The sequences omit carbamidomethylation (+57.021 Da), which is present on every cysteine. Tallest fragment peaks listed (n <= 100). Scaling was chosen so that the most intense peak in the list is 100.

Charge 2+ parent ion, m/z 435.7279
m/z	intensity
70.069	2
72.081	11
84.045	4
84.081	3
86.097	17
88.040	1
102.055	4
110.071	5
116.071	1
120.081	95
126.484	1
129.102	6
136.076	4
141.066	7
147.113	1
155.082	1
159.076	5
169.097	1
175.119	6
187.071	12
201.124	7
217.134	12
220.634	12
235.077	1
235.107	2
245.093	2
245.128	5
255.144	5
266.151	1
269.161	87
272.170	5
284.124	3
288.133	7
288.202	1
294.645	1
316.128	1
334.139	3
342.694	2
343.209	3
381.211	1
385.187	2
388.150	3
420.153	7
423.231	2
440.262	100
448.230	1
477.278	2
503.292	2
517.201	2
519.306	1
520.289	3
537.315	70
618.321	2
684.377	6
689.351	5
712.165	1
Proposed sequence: DAFPPAPR
Confidence in the match: toss-up, 55%
Close rivals: DFAPPAPR - long shot, 20%
The order of two neighbouring residues is in doubt.
Precursor neutral mass: 869.441 Da
Peak identities for the first candidate: y1 +R (175.119) | y2 +P (272.170) | y3 +A (343.209) | y4 +P (440.262) | y4(2+) (220.634) | y5 +P (537.315) | y5(2+) (269.161) | y6 +F (684.377) | y6(2+) (342.694) | b2 +DA (187.071) | b3 +F (334.139) | y2-NH3 (255.144) | y4-NH3 (423.231) | y5-NH3 (520.289) | b3-H2O (316.128) | a1 (88.040) | a2 (159.076) | int PA (169.097) | int FP-CO (217.134) | int FP (245.128) | int PPA (266.151) | imm. F (120.081)

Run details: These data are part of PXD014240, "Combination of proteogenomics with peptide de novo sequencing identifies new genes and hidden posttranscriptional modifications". Origin (species): Sordaria macrospora. The sample: strain: R19027 (wild type); genotype: wild type; genome: PRJNA391581; material: mycelium; time: 7 days; medium: BMM liquid medium; method: trypsin digestion, pH 8. For digestion, trypsin was used.